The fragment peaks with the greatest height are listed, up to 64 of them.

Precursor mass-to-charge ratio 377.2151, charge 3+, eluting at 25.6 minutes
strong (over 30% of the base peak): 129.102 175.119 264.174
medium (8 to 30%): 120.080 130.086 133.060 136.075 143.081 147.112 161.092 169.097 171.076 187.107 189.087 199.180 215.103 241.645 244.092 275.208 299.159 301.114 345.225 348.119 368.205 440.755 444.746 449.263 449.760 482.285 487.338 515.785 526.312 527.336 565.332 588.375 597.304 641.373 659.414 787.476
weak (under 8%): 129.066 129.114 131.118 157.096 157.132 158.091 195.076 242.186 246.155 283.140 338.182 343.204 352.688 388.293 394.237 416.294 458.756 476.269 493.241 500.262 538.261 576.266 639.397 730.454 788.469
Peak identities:
ion	m/z
y1-H2O	129.102
R immonium	129.114
y1-NH3	130.086
y1	147.112
a2	187.107
b2	215.103
internal DQG	301.114
y8^2+	394.237
y3	416.294
y9-H2O^2+	449.263
y9-NH3^2+	449.760
y4	487.338
y10^2+	515.785
y5	588.375
y6	659.414
y7	730.454
y8	787.476
Top candidate: VDQGAATALRK
Confidence: 99%
Elemental formula: C47H84N16O16; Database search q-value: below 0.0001; Source protein: Golgin subfamily A member 5 (Golga5, G3I1H4); Position in protein: 18-28; Observed mass: 1128.623 Da; Order taken from the database: L9-R10

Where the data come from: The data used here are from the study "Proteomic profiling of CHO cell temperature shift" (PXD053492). The specimen is from Cricetulus griseus. The sample: strain: CHO-K1 (monoclonal antibody producing); material: cells; medium: SFM-II; treatment: 37 °C (no shift). The proteins were cleaved with trypsin. Fragmentation was carried out by HCD, with Orbitrap Eclipse as the instrument.